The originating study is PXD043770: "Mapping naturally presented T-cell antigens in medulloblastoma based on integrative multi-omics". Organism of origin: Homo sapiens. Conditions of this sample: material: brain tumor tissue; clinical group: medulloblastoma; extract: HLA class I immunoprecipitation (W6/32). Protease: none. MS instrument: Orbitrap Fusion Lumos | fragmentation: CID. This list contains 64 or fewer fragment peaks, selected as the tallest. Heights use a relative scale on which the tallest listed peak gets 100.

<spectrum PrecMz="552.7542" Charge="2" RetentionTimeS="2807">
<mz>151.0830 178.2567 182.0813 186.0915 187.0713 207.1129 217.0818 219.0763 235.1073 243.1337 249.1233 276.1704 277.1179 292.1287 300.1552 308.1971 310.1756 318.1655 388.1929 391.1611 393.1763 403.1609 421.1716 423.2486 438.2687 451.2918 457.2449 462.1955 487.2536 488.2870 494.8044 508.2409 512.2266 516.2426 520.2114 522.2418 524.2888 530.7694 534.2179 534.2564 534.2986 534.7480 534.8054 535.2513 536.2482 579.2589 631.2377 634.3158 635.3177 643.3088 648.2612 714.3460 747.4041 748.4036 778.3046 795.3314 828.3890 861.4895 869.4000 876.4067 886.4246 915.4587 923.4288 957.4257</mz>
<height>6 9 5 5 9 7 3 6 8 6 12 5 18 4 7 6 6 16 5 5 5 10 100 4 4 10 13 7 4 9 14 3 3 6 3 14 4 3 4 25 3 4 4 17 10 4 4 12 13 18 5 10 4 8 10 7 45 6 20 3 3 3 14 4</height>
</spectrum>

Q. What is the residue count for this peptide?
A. 9 residues.

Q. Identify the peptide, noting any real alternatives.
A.
* FENAGEFKY - 0.99

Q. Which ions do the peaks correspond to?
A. {"y1": 182.0813, "a2": 249.1233, "b2": 277.1179, "y2": 310.1756, "b3": 391.1611, "y3": 457.2449, "b4": 462.1955, "b6-NH3": 631.2377, "y5": 643.3088, "b6": 648.2612, "y6": 714.3460, "b7-NH3": 778.3046, "b7": 795.3314, "y7": 828.3890, "b8": 923.4288, "y8": 957.4257}

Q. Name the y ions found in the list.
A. y1, y2, y3, y5, y6, y7 and y8.

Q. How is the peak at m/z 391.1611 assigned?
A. The annotation at m/z 391.1611 is b3, which stands for the first 3 residues (FEN), charge 1+.